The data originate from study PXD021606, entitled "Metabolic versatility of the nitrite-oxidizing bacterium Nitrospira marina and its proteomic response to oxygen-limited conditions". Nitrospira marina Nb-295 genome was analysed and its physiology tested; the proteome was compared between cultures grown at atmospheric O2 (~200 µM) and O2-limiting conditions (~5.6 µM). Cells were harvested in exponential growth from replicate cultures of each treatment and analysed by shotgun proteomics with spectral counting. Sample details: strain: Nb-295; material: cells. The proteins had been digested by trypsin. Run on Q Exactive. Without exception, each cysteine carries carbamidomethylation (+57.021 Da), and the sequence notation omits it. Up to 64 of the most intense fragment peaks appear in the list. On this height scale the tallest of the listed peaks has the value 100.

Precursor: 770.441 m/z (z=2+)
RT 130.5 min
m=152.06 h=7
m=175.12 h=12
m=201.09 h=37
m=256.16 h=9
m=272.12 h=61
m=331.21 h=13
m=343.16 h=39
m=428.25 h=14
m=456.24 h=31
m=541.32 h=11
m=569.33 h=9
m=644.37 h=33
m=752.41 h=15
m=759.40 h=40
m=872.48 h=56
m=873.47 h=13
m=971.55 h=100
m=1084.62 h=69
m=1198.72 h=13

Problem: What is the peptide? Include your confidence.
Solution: AEAALLLIDAVEGVR
Posterior probability: 99%

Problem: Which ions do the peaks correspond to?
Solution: y_1 (175.12), b_2 (201.09), internal AAL (256.16), b_3 (272.12), y_3 (331.21), b_4 (343.16), a_5 (428.25), b_5 (456.24), b_6 (569.33), y_9 (971.55), y_10 (1084.62)

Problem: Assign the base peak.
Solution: Assignment for m/z 971.55: y_9, i.e. the last 9 residues (LIDAVEGVR), charge 1+.

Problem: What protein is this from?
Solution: sulfate adenylyltransferase (NSPZN2_10893, A0ABM8QM90, Nitrospira defluvii), residues 113 to 127.